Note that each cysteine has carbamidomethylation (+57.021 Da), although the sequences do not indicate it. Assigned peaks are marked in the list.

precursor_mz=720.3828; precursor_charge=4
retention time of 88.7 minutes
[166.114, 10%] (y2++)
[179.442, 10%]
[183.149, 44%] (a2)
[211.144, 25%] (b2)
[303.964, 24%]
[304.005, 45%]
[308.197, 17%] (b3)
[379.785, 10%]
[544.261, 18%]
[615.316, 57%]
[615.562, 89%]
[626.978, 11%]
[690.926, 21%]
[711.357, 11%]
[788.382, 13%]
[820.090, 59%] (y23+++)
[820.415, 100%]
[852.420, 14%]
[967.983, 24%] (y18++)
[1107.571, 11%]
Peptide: PLPIPPDLTPGASNHGISLDEIPTDRR (tentative, 60%)

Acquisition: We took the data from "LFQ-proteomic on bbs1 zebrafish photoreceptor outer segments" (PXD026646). The sample material stems from Danio rerio. The sample: material: photoreceptor outer segments (retina); genotype: bbs1 knockout; time: adult, 5 months; extract: sucrose gradient enriched outer segments. Digestion of the proteins employed trypsin. The spectra come from Q Exactive HF, and fragmentation was by HCD.